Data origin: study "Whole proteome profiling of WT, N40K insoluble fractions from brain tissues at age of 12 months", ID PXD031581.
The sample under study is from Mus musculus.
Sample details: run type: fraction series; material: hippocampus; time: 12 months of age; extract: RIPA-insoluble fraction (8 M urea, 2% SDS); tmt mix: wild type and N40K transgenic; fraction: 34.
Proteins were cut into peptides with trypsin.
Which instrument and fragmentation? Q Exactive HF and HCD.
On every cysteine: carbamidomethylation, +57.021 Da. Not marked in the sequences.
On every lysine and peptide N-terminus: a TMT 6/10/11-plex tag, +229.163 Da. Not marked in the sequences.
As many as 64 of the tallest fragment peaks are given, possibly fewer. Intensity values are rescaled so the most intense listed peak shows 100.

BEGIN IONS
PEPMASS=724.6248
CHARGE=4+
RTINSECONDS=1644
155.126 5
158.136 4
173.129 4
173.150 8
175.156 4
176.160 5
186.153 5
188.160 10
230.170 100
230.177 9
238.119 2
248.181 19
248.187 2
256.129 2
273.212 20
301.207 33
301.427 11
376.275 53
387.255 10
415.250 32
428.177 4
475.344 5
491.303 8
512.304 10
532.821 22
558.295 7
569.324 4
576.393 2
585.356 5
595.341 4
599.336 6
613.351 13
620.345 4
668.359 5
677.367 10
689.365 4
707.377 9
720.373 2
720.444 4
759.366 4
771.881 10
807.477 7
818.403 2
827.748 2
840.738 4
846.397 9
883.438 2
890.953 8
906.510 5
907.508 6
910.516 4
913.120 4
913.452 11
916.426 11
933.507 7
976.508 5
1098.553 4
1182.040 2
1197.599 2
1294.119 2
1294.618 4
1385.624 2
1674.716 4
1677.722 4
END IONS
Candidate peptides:
  ANPSCSIRPGTGDSSDKSEDK (high, 99%)
Chemical formula: C110[13C]12H202N31[15N]3O44S
Calculated mass: 2894.4648 Da
Explained intensity: 67%
Bond coverage: 13 of 20
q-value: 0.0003
What each peak is:
- y1, 376.275
- y2, 491.303
- y3, 620.345
- y4, 707.377
- y5++, 532.821
- y8++, 677.367
- y13++, 890.953
- y19+++, 827.748
- b1, 301.207
- b2, 415.250
- b3, 512.304
- b4, 599.336
- b5, 759.366
- b6, 846.397
- b8++, 558.295
- b13++, 771.881
- b16++, 916.426
- b20+++, 840.738
- y4-H2O, 689.365
- y8-H2O++, 668.359
- b8-NH3, 1098.553
- a1, 273.212
- a2, 387.255
- a6, 818.403
- p-NH3++++, 720.373
- PGT-H2O internal, 238.119
- PGT internal, 256.129
- PGTGD internal, 428.177
- intact tag, 230.170